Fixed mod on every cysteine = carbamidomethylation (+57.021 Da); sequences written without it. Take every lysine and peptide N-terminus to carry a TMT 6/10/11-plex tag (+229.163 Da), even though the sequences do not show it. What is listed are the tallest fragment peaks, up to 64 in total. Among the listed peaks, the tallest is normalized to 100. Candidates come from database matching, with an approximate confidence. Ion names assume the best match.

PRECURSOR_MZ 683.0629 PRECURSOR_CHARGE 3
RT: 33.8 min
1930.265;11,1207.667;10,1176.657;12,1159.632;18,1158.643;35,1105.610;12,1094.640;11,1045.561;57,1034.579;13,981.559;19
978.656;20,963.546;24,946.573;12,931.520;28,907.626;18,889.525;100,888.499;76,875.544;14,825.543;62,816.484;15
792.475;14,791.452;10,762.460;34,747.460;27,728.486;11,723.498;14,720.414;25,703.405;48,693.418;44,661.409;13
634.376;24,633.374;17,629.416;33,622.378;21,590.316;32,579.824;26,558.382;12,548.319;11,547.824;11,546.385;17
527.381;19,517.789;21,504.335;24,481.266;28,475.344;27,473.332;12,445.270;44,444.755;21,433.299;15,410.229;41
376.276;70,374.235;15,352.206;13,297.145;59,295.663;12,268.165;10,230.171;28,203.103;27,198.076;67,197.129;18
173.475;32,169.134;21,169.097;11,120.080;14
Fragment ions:
  230.171 cleaved tag
  268.165 int. PVA
  376.276 y_1
  445.270 y_6++
  475.344 y_2
  558.382 y_3-CH4SO
  590.316 b_3
  622.378 y_3
  629.416 y_4-CH4SO
  693.418 y_4
  703.405 b_4
  728.486 y_5-CH4SO
  792.475 y_5
  816.484 b_5
  825.543 y_6-CH4SO
  889.525 y_6
  931.520 b_6
  981.559 b_7-CH4SO
  1045.561 b_7
  1094.640 b_8-CH4SO
  1158.643 b_8
Peptide candidates: {"VNM[+15.9949]ILDNLPVAM[+15.9949]VK": "99%"}
Calculated mass: 2046.1623 Da
Share of listed intensity explained: 43%
Taxon: Chlamydomonas reinhardtii
Residues whose order the peaks leave open: V1-M3

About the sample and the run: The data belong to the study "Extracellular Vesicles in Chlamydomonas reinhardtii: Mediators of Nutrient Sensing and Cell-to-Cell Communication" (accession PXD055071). The sample originates from Chlamydomonas reinhardtii. Experimental condition: material: extracellular vesicles from culture medium. Protein cleavage by trypsin. How were the spectra acquired? On Orbitrap Fusion, using HCD.